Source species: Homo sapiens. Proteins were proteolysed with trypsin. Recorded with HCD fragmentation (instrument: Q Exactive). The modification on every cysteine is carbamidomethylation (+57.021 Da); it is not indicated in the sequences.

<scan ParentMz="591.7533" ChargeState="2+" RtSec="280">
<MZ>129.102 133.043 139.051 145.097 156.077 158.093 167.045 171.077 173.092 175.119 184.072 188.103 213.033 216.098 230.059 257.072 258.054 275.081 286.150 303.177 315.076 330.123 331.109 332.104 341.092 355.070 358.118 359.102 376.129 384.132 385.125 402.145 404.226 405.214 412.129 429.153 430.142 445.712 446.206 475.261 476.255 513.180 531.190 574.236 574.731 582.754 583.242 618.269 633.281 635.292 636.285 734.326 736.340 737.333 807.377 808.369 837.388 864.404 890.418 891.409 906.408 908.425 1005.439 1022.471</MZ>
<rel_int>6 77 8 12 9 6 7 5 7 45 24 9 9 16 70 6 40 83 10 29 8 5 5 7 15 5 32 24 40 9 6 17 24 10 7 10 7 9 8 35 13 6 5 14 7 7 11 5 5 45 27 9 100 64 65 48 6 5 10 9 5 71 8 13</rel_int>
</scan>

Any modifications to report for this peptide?
Nope.

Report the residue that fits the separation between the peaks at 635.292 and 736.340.
Measured gap 101.048 versus residue mass 101.048: a match to threonine (T).

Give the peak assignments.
{"a1": 133.04, "TA-CO internal": 145.10, "y1-NH3": 158.09, "TA internal": 173.09, "y1": 175.12, "NT-CO internal": 188.10, "NT internal": 216.10, "b2-H2O": 257.07, "b2-NH3": 258.05, "b2": 275.08, "y2-NH3": 286.15, "y2": 303.18, "b3-H2O": 358.12, "b3-NH3": 359.10, "b3": 376.13, "y3": 404.23, "b4-H2O": 429.15, "b4-NH3": 430.14, "y8-H2O^2+": 445.71, "y8-NH3^2+": 446.21, "y4": 475.26, "b5-NH3": 531.19, "p-H2O^2+": 582.75, "p-NH3^2+": 583.24, "y5-NH3": 618.27, "y5": 635.29, "y6": 736.34, "y7": 807.38, "y8-H2O": 890.42, "y8": 908.43, "y9-NH3": 1005.44, "y9": 1022.47}

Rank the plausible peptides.
1. CNTATCATQR - 99%

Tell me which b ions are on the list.
b2 and b3.

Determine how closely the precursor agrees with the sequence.
That is an error of +0.3 ppm, since the calculated m/z is 591.7531.

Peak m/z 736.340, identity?
m/z 736.340 is due to y6, that is, the last 6 residues (TCATQR), charge 1+.